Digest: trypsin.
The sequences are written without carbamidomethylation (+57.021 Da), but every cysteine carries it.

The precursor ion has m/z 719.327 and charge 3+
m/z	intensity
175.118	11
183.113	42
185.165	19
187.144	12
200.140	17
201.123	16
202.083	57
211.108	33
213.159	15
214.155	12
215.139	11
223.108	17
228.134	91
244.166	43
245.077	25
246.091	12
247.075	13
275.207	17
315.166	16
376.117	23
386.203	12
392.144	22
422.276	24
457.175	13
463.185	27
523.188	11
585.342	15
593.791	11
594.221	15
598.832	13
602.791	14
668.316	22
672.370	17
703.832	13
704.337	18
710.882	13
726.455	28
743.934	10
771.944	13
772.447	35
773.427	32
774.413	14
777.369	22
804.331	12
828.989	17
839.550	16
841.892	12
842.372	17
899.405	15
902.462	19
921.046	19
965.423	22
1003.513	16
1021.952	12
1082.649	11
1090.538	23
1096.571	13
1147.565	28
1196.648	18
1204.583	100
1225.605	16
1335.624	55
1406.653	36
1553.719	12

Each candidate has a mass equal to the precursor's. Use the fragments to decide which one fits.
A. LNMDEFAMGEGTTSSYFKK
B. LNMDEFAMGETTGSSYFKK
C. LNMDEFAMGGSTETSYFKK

Candidate C. Matching b and y ions: 17 for A, 17 for B and 21 for C.

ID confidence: very high, 99%
What each peak is:
ion	m/z
a2	200.140
internal GGS	202.083
b2-NH3	211.108
b2	228.134
internal DE	245.077
internal NM	246.091
internal MD	247.075
y2	275.207
internal MDE	376.117
internal DEF	392.144
y3	422.276
b4-NH3	457.175
internal DEFA	463.185
internal MDEF	523.188
y4	585.342
y11-H2O++	593.791
y11++	602.791
y12++	668.316
y5	672.370
y13++	703.832
y13++ iso1	704.337
y6	773.427
y14++	777.369
b7-NH3	804.331
y15++	841.892
y16++	899.405
y7	902.462
y8	1003.513
y18++	1021.952
y9	1090.538
y10	1147.565
y11	1204.583
y12	1335.624
y13	1406.653
y14	1553.719